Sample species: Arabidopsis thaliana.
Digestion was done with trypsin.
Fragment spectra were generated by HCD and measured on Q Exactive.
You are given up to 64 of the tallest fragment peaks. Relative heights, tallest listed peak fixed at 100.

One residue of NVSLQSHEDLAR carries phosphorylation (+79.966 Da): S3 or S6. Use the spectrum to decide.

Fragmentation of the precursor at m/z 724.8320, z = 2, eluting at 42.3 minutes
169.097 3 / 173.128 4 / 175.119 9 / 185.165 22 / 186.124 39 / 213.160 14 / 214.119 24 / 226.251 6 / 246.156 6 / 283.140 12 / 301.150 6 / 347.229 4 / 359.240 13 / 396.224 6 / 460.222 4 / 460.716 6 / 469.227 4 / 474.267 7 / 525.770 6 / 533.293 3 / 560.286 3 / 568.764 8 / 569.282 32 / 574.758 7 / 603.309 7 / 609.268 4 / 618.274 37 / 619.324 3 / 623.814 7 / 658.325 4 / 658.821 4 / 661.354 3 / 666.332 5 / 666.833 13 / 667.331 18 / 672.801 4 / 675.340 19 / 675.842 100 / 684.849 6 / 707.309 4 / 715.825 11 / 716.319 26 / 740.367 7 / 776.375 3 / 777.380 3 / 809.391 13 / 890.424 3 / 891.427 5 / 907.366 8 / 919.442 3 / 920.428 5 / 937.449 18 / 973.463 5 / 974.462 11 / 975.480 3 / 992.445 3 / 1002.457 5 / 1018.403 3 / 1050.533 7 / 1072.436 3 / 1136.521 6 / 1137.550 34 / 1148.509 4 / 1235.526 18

The peptide is NVSLQS(+79.97)HEDLAR; the site is S6. b3 at 301.150, y9²⁺ at 574.758 and y7 at 907.366 can be explained by S6 but not by S3.

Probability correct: 99%
Interpreted peaks: 675.842 prec-H3PO4²⁺ | 186.124 a2 | 618.274 y10²⁺ | 569.282 y10-H3PO4²⁺ | 716.319 prec-NH3²⁺ | 214.119 b2 | 937.449 y8-H3PO4 | 359.240 y3 | 809.391 y7-H3PO4 | 283.140 b3-H2O | 715.825 prec-H2O²⁺ | 175.119 y1 | 907.366 y7 | 1050.533 y9-H3PO4 | 740.367 y6 | 603.309 y5 | 474.267 y4 | 574.758 y9²⁺ | 301.150 b3 | 525.770 y9-H3PO4²⁺ | 396.224 b4-H2O | 246.156 y2 | 469.227 y8-H3PO4²⁺ | 609.268 y10-H2O²⁺ | 1148.509 y9 | 992.445 b9-H3PO4 | 1018.403 y8-NH3